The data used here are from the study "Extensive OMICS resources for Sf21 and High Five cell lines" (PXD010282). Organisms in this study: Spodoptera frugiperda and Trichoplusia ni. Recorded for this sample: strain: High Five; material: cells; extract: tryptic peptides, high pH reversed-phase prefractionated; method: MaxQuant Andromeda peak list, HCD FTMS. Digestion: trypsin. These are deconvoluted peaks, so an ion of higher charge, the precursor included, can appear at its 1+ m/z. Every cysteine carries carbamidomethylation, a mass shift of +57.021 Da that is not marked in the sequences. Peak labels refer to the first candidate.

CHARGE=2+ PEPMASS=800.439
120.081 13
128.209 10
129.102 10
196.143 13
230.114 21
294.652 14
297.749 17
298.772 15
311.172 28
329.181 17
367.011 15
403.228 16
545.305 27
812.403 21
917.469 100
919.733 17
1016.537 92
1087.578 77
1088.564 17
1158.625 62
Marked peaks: 403.228 [y(4)], 545.305 [y(6) +AA], 917.469 [y(10)], 1016.537 [y(11) +V], 1087.578 [y(12) +A], 1158.625 [y(13) +A], 329.181 [b(3) +VTQ], 129.102 [y(1)-H2O], 311.172 [b(3)-H2O], 230.114 [internal-TQ]
Best candidate: VTQLAAVSDAVAAQGAK (probable)
PTMs: none
Formula: C68H118N20O24
Bond coverage: 7 of 16
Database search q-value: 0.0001
Species: Trichoplusia ni
Order taken from the database: V1-Q3, S8-V11, Q14-K17